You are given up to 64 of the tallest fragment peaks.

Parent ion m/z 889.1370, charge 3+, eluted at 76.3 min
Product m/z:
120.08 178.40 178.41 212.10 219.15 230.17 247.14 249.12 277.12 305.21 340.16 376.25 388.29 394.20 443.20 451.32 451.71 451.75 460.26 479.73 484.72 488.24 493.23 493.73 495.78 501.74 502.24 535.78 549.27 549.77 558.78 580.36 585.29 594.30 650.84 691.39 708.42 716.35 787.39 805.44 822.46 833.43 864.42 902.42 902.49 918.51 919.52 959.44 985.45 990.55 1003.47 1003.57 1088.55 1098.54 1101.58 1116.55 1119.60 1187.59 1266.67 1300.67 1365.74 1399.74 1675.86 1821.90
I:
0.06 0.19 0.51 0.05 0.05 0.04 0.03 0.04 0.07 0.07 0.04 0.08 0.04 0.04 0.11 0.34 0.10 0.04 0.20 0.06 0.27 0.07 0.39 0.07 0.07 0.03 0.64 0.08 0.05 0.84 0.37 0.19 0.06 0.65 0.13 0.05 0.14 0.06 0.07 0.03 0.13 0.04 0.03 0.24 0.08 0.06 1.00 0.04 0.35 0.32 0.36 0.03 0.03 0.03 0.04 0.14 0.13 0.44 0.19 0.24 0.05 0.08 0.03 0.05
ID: [TMTpro]-AED[Dehydrated]NADTLALVFEAPNQEK[TMTpro] (55%) / [TMTpro]-AE[Dehydrated]DNADTLALVFEAPNQEK[TMTpro] (35%)
Observed mass: 2664.389 Da
Labelled peaks (top candidate): 451.32 -> y1; 580.36 -> y2; 708.42 -> y3; 822.46 -> y4; 919.52 -> y5; 460.26 -> y5^2+; 990.55 -> y6; 495.78 -> y6^2+; 1119.60 -> y7; 1266.67 -> y8; 1365.74 -> y9; 376.25 -> b1; 716.35 -> b4; 787.39 -> b5; 902.42 -> b6; 1003.47 -> b7; 1116.55 -> b8; 1187.59 -> b9; 1300.67 -> b10; 1399.74 -> b11; 1675.86 -> b13; 691.39 -> y3-NH3; 805.44 -> y4-NH3; 902.49 -> y5-NH3; 451.75 -> y5-NH3^2+; 1101.58 -> y7-H2O; 985.45 -> b7-H2O; 1098.54 -> b8-H2O; 1088.55 -> a8; 212.10 -> int. PN; 219.15 -> int. VF-CO; 247.14 -> int. VF; 249.12 -> int. FE-CO; 277.12 -> int. FE; 340.16 -> int. PNQ; 120.08 -> Imm-F; 305.21 -> cleaved tag

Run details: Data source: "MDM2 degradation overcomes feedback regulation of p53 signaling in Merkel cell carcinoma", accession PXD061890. Biological source: Homo sapiens. Proteolytic enzyme: trypsin. For these measurements the instrument was Orbitrap Fusion Lumos and fragmentation was done by HCD.